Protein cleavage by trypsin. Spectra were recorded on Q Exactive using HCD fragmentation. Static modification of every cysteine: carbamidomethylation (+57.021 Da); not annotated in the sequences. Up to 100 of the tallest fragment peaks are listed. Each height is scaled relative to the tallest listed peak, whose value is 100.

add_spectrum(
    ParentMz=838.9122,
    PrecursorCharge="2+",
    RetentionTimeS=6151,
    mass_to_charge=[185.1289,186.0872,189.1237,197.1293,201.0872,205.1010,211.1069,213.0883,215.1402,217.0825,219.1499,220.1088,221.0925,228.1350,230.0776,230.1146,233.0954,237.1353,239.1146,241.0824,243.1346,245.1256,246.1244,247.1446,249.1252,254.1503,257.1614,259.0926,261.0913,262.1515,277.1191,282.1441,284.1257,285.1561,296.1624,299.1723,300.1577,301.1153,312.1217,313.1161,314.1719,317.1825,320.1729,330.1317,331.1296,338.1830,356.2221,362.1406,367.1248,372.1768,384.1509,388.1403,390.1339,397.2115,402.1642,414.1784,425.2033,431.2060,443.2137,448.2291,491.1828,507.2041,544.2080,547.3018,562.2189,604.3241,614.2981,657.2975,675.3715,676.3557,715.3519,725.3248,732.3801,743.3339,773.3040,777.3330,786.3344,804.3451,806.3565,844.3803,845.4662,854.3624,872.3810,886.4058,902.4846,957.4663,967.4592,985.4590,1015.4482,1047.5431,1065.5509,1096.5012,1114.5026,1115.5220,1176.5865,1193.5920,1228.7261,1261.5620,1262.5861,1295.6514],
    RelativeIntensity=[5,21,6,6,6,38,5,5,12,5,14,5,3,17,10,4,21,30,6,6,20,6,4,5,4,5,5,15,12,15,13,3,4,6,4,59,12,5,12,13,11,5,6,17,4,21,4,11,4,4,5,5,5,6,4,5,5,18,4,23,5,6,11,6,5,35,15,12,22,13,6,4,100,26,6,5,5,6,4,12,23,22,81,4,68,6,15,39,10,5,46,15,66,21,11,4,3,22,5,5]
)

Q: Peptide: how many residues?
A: A total of 14 residues.

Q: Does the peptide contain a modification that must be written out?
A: Nope.

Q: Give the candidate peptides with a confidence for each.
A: {"VHTFEEEIEFVQGL": "99%"}

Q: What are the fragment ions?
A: 189.12 = y2 +GL; 317.18 = y3 +Q; 237.14 = b2 +VH; 338.18 = b3 +T; 614.30 = b5 +FE; 743.33 = b6 +E; 872.38 = b7 +E; 985.46 = b8 +I; 1114.50 = b9 +E; 1261.56 = b10 +F; 299.17 = y3-H2O; 300.16 = y3-NH3; 320.17 = b3-H2O; 725.32 = b6-H2O; 854.36 = b7-H2O; 967.46 = b8-H2O; 1096.50 = b9-H2O; 844.38 = a7; 957.47 = a8; 285.16 = int VQG; 372.18 = int EEI

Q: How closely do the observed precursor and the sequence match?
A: The calculated m/z comes out at 838.9120, for an error of +0.3 ppm.

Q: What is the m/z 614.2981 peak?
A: The signal at m/z 614.2981 is annotated b5: the first 5 residues (VHTFE), charge 1+.